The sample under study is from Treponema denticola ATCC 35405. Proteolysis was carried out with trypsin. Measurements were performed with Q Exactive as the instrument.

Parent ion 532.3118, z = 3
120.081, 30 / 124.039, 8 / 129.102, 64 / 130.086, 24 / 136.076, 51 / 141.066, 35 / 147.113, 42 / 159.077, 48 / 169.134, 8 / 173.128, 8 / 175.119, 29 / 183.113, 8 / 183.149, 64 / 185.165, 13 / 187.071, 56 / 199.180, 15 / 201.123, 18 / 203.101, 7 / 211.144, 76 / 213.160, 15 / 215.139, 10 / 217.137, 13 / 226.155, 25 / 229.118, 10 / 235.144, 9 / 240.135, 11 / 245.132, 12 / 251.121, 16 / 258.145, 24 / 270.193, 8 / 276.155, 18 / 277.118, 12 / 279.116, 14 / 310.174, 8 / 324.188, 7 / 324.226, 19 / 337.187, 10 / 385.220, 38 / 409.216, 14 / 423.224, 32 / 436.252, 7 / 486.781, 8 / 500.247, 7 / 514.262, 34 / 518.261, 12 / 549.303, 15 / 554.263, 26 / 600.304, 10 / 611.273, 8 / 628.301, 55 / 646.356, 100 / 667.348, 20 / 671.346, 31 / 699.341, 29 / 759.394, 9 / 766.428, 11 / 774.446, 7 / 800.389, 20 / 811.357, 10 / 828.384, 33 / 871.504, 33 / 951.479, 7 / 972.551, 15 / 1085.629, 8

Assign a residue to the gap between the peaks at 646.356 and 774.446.
Difference 128.090, in line with lysine (K) (residue mass 128.095).

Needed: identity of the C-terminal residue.
It is lysine (K).

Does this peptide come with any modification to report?
None to report.

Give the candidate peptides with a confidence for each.
* GELPLITPKPPAAYK (confidence 99%)

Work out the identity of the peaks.
129.102: y1-H2O; 130.086: y1-NH3; 136.076: Imm-Y; 147.113: y1; 159.077: a2; 187.071: b2; 240.135: internal-PAA; 310.174: y2; 324.226: internal-LPL; 337.187: internal-PPAA; 436.252: y8²⁺; 486.781: y9²⁺; 500.247: internal-PPAAY; 549.303: y5; 646.356: y6; 774.446: y7; 871.504: y8; 972.551: y9; 1085.629: y10
Likely also present: RLDENAEVIMFEK [z=3] - 270.193: b2; 276.155: y2; 385.220: b3; 423.224: y3; 514.262: b4; 554.263: y4; 628.301: b5; 667.348: y5; 699.341: b6; 828.384: b7